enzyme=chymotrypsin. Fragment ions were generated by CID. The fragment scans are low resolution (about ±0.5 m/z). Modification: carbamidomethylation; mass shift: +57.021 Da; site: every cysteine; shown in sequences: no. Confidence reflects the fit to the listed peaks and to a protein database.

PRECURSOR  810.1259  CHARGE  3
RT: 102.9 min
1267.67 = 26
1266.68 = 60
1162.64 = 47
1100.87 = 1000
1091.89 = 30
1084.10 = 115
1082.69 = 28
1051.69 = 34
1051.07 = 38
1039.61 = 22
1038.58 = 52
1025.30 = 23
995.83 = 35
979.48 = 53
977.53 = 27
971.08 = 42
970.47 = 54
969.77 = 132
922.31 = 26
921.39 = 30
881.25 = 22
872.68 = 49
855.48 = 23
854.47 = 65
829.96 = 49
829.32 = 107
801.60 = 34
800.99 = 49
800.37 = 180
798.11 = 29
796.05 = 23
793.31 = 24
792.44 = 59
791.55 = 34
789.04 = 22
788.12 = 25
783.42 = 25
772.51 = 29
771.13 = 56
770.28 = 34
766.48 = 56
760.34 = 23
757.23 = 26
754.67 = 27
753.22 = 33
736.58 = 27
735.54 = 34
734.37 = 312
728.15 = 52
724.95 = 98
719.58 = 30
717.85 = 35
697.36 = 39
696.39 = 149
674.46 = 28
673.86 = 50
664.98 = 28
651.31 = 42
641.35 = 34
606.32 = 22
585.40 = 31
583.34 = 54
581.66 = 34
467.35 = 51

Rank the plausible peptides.
REPAELPKLGAPSPGDKPIFVPL
How sure: almost certain
Not ruled out: none close

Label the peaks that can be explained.
1082.69 [y10], 585.40 [y11^2+], 1266.68 [y12], 583.34 [b5], 696.39 [b6], 1162.64 [b11], 1100.87 [b21^2+], 734.37 [b21^3+], 800.37 [b16-17^2+], 697.36 [b6 iso1], 1267.67 [y12 iso1]

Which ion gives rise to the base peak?
The signal at m/z 1100.87 is annotated b21^2+: the first 21 residues (REPAELPKLGAPSPGDKPIFV), charge 2+.

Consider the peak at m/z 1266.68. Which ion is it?
m/z 1266.68 is identified as y12, representing the last 12 residues (PSPGDKPIFVPL), charge 1+.

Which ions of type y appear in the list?
y10, y11 and y12.

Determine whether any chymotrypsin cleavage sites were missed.
Total missed: 2 (after L9 and F20).